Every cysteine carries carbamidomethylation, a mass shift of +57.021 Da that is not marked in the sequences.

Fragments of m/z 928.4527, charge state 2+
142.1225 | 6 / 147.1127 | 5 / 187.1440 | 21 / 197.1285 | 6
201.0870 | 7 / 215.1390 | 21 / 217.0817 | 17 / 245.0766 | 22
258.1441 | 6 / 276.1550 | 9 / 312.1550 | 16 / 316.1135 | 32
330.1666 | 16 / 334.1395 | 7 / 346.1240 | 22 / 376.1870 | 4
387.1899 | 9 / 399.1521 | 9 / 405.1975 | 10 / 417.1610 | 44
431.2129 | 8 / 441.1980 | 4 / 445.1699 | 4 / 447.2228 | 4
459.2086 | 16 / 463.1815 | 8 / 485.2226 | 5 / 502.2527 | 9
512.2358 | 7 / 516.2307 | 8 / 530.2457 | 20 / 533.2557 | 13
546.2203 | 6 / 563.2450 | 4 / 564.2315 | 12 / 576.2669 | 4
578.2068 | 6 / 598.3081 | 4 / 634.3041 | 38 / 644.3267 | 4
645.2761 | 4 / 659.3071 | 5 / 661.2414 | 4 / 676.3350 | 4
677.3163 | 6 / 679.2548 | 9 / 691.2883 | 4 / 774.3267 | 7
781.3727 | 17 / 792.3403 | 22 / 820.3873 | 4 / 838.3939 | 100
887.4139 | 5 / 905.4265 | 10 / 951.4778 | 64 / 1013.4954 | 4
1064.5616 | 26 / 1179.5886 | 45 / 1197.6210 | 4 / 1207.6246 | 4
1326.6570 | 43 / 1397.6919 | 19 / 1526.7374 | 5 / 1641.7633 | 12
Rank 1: ITDEAFDILGFTQEEK 0.50; or LTDEAFDILGFTQEEK 0.50
These differ only by I and L, which have the same mass.
Explained peaks for the leading candidate: 838.3939 -> y_7 | 951.4778 -> y_8 | 1179.5886 -> y_10 | 417.1610 -> int. TDEA | 1326.6570 -> y_11 | 634.3041 -> y_5 | 316.1135 -> int. DEA | 1064.5616 -> y_9 | 792.3403 -> b_7 | 346.1240 -> int. TDE | 245.0766 -> int. DE | 187.1440 -> a_2 | 215.1390 -> b_2 | 530.2457 -> b_5 | 1397.6919 -> y_12 | 781.3727 -> y_6 | 217.0817 -> int. TD | 459.2086 -> b_4 | 312.1550 -> b_3-H2O | 330.1666 -> b_3 | 533.2557 -> y_4 | 1641.7633 -> y_14 | 405.1975 -> y_3 | 905.4265 -> b_8 | 387.1899 -> y_3-H2O | 502.2527 -> a_5 | 276.1550 -> y_2 | 463.1815 -> int. DEAF | 516.2307 -> y_4-NH3 | 431.2129 -> a_4 | 201.0870 -> int. EA | 334.1395 -> int. AFD | 774.3267 -> b_7-H2O | 512.2358 -> b_5-H2O | 677.3163 -> b_6 | 258.1441 -> y_2-H2O | 197.1285 -> b_2-H2O | 147.1127 -> y_1 | 1526.7374 -> y_13 | 887.4139 -> b_8-H2O | 659.3071 -> b_6-H2O | 441.1980 -> b_4-H2O | 820.3873 -> y_7-H2O | 447.2228 -> int. AFDI | 376.1870 -> int. FDI

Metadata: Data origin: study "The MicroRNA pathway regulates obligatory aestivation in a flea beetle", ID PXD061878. The sample was taken from Psylliodes chrysocephalus. Sample conditions: material: whole body, adult females (pool of 4). Proteolysis: trypsin. Setup: Q Exactive, HCD.